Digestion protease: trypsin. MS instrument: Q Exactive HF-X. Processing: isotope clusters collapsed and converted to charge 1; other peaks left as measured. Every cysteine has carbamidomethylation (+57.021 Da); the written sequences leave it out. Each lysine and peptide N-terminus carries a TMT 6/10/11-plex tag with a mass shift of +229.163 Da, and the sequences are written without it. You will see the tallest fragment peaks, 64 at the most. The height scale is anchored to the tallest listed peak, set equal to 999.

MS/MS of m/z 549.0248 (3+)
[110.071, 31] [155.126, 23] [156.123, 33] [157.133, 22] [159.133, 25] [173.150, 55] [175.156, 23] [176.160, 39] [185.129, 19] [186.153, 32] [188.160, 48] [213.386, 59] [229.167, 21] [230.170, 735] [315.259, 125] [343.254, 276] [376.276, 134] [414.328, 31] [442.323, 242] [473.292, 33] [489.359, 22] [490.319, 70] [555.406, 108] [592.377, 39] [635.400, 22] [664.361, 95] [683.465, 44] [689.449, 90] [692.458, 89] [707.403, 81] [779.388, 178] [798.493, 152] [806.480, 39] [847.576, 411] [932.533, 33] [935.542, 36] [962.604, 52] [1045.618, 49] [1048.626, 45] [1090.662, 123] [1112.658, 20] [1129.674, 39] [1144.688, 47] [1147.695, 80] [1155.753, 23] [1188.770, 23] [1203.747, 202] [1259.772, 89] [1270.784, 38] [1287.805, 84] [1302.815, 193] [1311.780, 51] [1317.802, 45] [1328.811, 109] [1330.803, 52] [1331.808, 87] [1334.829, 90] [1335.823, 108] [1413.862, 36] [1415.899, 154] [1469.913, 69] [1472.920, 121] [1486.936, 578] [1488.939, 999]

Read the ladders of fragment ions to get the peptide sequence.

The 3+ precursor ion, m/z 549.0248, has neutral mass 1644.053 Da.

y ladder, read from the C-terminal end, beginning with water plus a proton (19.018):
y1 376.276: +357.258 = K(+229.16)
y2 490.319: +114.043 = N
y3 847.576: +357.257 = K(+229.16)
y4 962.604: +115.028 = D
y5 1090.662: +128.058 = Q
y6 1203.747: +113.085 = L/I
y7 1302.815: +99.068 = V
From the last y ion to the whole peptide (MH+): 342.24 = L/I with the terminal +229.16

b ladder from the N-terminus, baseline proton = 1.007:
b1 343.254: +342.247 = L/I with the terminal +229.16
b2 442.323: +99.069 = V
b3 555.406: +113.083 = L/I
b4 683.465: +128.059 = Q
b5 798.493: +115.028 = D
b6 1155.753: +357.260 = K(+229.16)
What remains between the final b ion and the whole peptide (MH+, less water)? 471.30 = possibly K(+229.16) + N (order not shown)

The peptide matched here is LVIQDKNK; its mass is calculated as 1644.054 Da. These steps cannot tell L from I.

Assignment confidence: 99%
What each peak is: 230.170 is intact tag; 847.576 is y3; 343.254 is b1; 442.323 is b2; 1203.747 is y6; 1302.815 is y7; 798.493 is b5; 376.276 is y1; 315.259 is a1; 1090.662 is y5; 555.406 is b3; 490.319 is y2; 962.604 is y4; 683.465 is b4; 473.292 is y2-NH3; 414.328 is a2; 1155.753 is b6; 635.400 is b7(2+)